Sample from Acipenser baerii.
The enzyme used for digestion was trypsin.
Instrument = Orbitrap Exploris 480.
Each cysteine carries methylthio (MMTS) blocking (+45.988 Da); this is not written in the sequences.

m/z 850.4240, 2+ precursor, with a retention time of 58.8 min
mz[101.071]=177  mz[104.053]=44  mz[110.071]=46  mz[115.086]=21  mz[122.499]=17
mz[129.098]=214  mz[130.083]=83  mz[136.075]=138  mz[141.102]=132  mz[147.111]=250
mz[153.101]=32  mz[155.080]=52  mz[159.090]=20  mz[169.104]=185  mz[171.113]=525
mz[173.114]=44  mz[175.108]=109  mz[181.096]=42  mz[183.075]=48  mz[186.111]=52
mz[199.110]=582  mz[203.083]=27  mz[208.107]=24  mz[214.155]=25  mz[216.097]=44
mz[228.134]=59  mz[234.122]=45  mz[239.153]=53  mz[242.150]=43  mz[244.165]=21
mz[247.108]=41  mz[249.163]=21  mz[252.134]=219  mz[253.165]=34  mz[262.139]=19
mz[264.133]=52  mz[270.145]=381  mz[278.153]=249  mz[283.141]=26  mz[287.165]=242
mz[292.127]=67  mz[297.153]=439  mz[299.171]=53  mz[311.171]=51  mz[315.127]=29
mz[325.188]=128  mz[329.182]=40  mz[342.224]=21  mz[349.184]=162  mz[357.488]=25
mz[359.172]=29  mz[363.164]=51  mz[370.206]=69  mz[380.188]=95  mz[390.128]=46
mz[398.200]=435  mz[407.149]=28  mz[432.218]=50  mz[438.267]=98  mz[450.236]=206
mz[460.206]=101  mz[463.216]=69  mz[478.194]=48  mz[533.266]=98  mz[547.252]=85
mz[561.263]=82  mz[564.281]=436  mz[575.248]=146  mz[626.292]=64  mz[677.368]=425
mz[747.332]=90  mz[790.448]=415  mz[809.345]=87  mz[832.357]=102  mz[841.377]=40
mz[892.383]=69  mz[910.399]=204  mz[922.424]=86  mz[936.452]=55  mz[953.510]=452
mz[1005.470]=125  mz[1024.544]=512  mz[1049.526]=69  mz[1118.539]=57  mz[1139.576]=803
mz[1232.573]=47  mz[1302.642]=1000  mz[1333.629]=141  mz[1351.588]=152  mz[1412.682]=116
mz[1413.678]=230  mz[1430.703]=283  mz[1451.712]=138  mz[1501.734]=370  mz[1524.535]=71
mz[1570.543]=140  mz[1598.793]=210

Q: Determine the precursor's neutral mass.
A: 1698.833 Da; that is (m/z − 1.00728) times 2.

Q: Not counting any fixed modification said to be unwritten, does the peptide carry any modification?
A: No modification to report.

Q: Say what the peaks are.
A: 101.071 [immonium Q], 104.053 [immonium M], 136.075 [immonium Y], 147.111 [y1], 171.113 [a2], 181.096 [b2-H2O], 199.110 [b2], 203.083 [AM internal], 216.097 [NT internal], 228.134 [LN internal], 242.150 [a3], 252.134 [b3-H2O], 264.133 [QY-CO internal], 270.145 [b3], 278.153 [y2], 292.127 [QY internal], 311.171 [LNT-H2O internal], 329.182 [LNT internal], 349.184 [y3], 363.164 [AQY internal], 370.206 [a4], 380.188 [b4-H2O], 398.200 [b4], 450.236 [y4], 463.216 [DAYL internal], 478.194 [AQYD internal], 547.252 [y5-NH3], 561.263 [b5], 564.281 [y5], 575.248 [PAQYD internal], 677.368 [y6], 747.332 [b7], 790.448 [y7], 892.383 [b8-H2O], 910.399 [b8], 953.510 [y8], 1005.470 [b9-H2O], 1024.544 [y9], 1118.539 [b10-H2O], 1139.576 [y10], 1232.573 [b11-H2O], 1302.642 [y11], 1333.629 [b12-H2O], 1412.682 [y12-H2O], 1413.678 [y12-NH3], 1430.703 [y12], 1501.734 [y13], 1598.793 [y14]

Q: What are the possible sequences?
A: TPAQYDAYLLNTAMK
Estimated confidence: near certain

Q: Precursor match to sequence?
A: theoretical_mz=850.4216; error=+2.8 ppm.

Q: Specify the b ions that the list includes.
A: b2, b3, b4, b5, b7 and b8.

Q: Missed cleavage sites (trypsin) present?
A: Missed cleavages: none.